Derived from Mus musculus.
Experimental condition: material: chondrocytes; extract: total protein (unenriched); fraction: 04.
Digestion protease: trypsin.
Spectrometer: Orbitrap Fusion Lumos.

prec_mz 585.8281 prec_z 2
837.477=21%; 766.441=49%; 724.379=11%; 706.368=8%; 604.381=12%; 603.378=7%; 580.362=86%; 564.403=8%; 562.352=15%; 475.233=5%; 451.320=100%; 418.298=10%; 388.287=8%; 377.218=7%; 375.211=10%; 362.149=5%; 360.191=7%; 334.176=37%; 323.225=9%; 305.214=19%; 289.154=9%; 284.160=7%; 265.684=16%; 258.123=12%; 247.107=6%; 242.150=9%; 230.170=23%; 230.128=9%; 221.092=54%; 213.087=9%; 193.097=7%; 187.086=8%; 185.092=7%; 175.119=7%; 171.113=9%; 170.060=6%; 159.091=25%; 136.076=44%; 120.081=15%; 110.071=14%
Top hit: YGLAWEK[TMTpro]
Confidence: 0.98
Modifications: a TMTpro tag on K7 | Mass error: +0.9 ppm | Intensity explained: 68% | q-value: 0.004 | Neutral mass: 1169.642 Da | Order taken from the database: Y1-G2
Interpreted peaks: 136.076: imm(Y) | 159.091: imm(W) | 171.113: int. GL | 193.097: a2 | 221.092: b2 | 230.128: int. AW-CO | 242.150: int. GLA | 258.123: int. AW | 305.214: tag ion | 334.176: b3 | 451.320: y1 | 562.352: y2-H2O | 580.362: y2 | 766.441: y3 | 837.477: y4